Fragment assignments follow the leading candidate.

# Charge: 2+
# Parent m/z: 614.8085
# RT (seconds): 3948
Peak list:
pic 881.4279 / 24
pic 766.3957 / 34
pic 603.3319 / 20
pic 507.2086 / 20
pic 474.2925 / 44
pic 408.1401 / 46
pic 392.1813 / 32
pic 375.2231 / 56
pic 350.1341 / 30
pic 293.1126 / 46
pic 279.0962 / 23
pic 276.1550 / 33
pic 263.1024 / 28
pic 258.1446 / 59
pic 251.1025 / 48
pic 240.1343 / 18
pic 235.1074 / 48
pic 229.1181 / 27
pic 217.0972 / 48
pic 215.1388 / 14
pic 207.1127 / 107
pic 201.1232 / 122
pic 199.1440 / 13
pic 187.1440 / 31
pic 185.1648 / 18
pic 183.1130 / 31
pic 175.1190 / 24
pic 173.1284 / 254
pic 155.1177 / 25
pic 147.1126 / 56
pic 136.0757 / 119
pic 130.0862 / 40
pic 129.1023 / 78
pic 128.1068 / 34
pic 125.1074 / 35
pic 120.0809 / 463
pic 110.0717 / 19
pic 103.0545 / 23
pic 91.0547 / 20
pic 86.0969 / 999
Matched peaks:
y1 147.1126
y2 276.1550
y3 375.2231
y4 474.2925
y5 603.3319
y6 766.3957
y7 881.4279
b2 201.1232
y1-H2O 129.1023
y1-NH3 130.0862
y2-H2O 258.1446
b2-H2O 183.1130
a2 173.1284
int(VV) 199.1440
int(SF-CO) 207.1127
int(SF-H2O) 217.0972
int(EV) 229.1181
int(SF) 235.1074
int(DY-CO) 251.1025
int(FD) 263.1024
int(DY) 279.0962
int(YE) 293.1126
int(SFD) 350.1341
int(YEV) 392.1813
int(DYE) 408.1401
int(DYEV) 507.2086
immonium L/I 86.0969
immonium F 120.0809
immonium Y 136.0757
Candidates, best first: {"ISFDYEVVEK": "99%"}
PTMs: none; Monoisotopic mass: 1227.6023 Da; Precursor error: +0.1 ppm; Bonds covered: 8 of 9; Protein: Mannose-6-phosphate isomerase family protein (BG04_3431, A0A0B6AD72); Protein positions: 233-242

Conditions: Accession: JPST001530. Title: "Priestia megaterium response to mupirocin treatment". Source species: Priestia megaterium NBRC 15308 = ATCC 14581. Conditions of this sample: strain: NBRC 15308 (ATCC 14581). Proteins were digested with trypsin. What were the spectra measured on? Q Exactive.